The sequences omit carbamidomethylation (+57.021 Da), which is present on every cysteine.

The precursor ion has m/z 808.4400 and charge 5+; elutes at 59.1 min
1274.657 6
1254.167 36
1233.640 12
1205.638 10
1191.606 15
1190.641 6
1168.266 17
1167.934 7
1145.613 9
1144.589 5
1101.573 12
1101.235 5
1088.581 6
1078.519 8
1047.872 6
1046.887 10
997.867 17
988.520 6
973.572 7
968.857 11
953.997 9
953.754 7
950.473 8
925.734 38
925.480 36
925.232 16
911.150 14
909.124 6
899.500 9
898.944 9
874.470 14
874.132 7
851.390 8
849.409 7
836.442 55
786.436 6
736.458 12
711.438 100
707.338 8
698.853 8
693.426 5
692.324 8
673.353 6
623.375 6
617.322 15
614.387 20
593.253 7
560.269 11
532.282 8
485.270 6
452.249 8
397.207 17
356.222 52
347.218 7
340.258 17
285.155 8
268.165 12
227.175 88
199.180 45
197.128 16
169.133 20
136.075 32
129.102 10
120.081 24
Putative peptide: LLLPVAEYFSGVQLPPHLSPFVTEKEGDYVPPEKLK selected as M+1 (0.90)
PTMs: none
Monoisotopic mass: 4036.1601 Da
Cleavages seen: 17 of 35
Neutral mass: 4037.164 Da (M+1 peak)
Order taken from the database: P4-V5, A6-E7, V12-Q13, P16-S19, P20-K25, G27-D28, Y29-V30, P32-K36
Peak assignments: {"120.081": "Imm-F", "129.102": "y1-18", "136.075": "Imm-Y", "169.133": "PV-28 internal", "197.128": "PV internal", "199.180": "a2", "227.175": "b2", "268.165": "PVA internal", "285.155": "GVQ internal", "340.258": "b3", "347.218": "y6-18(2+)", "356.222": "y6(2+)", "397.207": "PVAE internal", "452.249": "PPEK internal", "532.282": "PPHLS internal", "560.269": "PVAEY internal", "614.387": "y5", "693.426": "y6-18", "707.338": "PVAEYF internal", "711.438": "y6", "736.458": "b7", "836.442": "y22(3+)", "874.132": "y23(3+)", "874.470": "y23(3+)+i", "968.857": "y26(3+)", "973.572": "y8", "988.520": "y17(2+)", "997.867": "y27(3+)", "1046.887": "y28(3+)", "1101.235": "y29(3+)", "1101.573": "y29(3+)+i", "1145.613": "y10", "1167.934": "y31(3+)", "1168.266": "y31(3+)+i", "1190.641": "b11", "1205.638": "y21(2+)", "1254.167": "y22(2+)", "1274.657": "y11"}

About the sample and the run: Sample: Homo sapiens. Proteolysis was carried out with trypsin. Fragmentation type: HCD.